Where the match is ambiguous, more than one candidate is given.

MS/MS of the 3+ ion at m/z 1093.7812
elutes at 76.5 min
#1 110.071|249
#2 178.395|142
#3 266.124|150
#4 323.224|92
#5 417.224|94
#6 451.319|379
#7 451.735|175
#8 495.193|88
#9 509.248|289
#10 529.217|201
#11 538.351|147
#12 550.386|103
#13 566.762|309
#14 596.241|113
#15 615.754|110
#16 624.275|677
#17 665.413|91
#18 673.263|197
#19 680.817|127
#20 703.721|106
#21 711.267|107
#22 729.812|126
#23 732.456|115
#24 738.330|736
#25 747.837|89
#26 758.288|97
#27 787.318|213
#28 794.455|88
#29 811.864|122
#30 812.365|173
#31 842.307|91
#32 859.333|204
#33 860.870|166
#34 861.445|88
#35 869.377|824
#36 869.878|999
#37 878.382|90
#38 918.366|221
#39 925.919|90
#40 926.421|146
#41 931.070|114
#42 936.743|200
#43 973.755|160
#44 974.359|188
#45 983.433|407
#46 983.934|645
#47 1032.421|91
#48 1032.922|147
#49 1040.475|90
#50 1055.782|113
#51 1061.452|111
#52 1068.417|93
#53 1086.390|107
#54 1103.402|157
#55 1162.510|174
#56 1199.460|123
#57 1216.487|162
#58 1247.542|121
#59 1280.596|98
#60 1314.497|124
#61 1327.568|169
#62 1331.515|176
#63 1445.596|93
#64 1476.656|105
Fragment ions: 110.071 -> immonium H, 266.124 -> int. HQ, 417.224 -> b4++, 451.735 -> b5-H3PO4++, 509.248 -> b6-H3PO4++, 529.217 -> y4+, 566.762 -> b7-H3PO4++, 615.754 -> b7++, 624.275 -> b8-H3PO4++, 673.263 -> b8++, 680.817 -> b9-H3PO4++, 729.812 -> b9++, 738.330 -> b10-H3PO4++, 758.288 -> y7+, 787.318 -> b10++, 811.864 -> b11-H3PO4++, 812.365 -> b11-H3PO4++ isotope, 842.307 -> y8-NH3+, 859.333 -> y8+, 869.377 -> b12-H3PO4++, 869.878 -> b12-H3PO4++ isotope, 918.366 -> b12++, 925.919 -> b13-H3PO4++, 926.421 -> b13-H3PO4++ isotope, 974.359 -> y9+, 1032.421 -> b14++, 1032.922 -> b14++ isotope, 1103.402 -> y10+, 1199.460 -> y11-NH3+, 1216.487 -> y11+, 1247.542 -> b8-H3PO4+, 1314.497 -> y12-NH3+, 1331.515 -> y12+
Proposed peptide: (+304.21)-RNEES(+79.97)DDDLDFDIDLEDTGGDHQMN
How sure: 99%
PTMs: a TMTpro tag on the N-terminus and phosphorylation on S5; Molecular formula: C123[13C]7H197N34[15N]2O59PS; Bond coverage: 13 of 24; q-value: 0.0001; Observed mass: 3278.322 Da; Order not fixed by the main ion series: R1-E4, S5-D7, F11-D12, G19-D21, H22-N25

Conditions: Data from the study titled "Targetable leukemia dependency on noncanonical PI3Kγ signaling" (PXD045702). The sample derives from Homo sapiens. Urea lysis, reduction/alkylation, LysC/trypsin digestion, TMTpro-18plex labelling, Fe-NTA phosphopeptide enrichment (mini-phos), StageTip desalting; nanoLC on Accucore C18 column, Orbitrap Fusion Lumos with FAIMSpro, high-resolution MS2. The sample: extract: phosphopeptide enrichment (Fe-NTA). Enzyme: trypsin. Spectra were recorded on Orbitrap Fusion Lumos using HCD fragmentation.